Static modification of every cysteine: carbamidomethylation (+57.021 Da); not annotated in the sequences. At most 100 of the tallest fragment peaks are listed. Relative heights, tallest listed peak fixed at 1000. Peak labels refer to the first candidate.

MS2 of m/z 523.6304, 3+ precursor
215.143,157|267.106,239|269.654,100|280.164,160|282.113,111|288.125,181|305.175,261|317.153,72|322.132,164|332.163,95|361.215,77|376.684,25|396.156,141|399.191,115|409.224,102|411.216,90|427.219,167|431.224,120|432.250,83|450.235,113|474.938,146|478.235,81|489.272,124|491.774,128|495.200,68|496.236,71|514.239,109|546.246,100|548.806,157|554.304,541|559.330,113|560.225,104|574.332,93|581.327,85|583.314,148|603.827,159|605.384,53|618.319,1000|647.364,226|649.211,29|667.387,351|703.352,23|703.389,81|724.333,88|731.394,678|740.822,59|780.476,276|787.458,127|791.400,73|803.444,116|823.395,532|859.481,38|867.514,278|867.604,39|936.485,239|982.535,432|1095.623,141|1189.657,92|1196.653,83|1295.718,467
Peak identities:
- y4, 554.304
- y5 +I, 667.387
- y6 +I, 780.476
- y7 +S, 867.514
- y8 +D, 982.535
- y8++, 491.774
- y9 +I, 1095.623
- y10 +T, 1196.653
- y11++ +P, 647.364
- int PTID, 427.219
Putative peptide: FKPTIDSIIEHLR - almost certain
PTMs: none; Precursor mass error: -1.8 ppm; Intensity explained: 25%; Protein match: Heat shock 70 kDa protein 12A (HSPA12A, O43301); Protein's organism: Homo sapiens; Precursor neutral mass: 1567.869 Da; Cleavage: one end was not made by the enzyme; Order not shown by the fragments: F1-K2, E10-R13

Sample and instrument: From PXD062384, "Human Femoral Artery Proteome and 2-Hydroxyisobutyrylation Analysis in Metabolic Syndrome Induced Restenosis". Sample source (organism): Homo sapiens. The protein sample was treated with trypsin for digestion. The mass spectrometer was timsTOF Pro. Fragments with a clear isotope pattern were recalculated as singly charged ions.